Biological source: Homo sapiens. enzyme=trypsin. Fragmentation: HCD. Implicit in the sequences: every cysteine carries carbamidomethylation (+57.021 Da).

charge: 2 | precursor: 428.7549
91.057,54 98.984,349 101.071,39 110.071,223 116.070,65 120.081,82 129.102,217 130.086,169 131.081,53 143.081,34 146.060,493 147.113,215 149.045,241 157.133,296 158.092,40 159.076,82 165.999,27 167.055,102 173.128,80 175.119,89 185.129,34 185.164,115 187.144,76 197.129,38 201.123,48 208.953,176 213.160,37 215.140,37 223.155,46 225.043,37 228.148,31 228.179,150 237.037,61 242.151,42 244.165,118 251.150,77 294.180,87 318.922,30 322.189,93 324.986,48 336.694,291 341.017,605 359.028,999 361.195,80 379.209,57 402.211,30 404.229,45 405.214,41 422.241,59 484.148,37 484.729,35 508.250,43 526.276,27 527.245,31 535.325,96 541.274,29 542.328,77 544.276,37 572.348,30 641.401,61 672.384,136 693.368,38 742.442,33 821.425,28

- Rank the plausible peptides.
  AIHLQFK
Confidence: almost certain
Alternatives: none

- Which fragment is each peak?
  147.113 y1, 294.180 y2, 422.241 y3, 535.325 y4, 672.384 y5, 336.694 y5²⁺, 185.129 b2, 322.189 b3, 129.102 y1-H2O, 130.086 y1-NH3, 404.229 y3-H2O, 405.214 y3-NH3, 693.368 b6-NH3, 157.133 a2, 379.209 internal HLQ, 526.276 internal HLQF, 101.071 imm. Q, 110.071 imm. H, 120.081 imm. F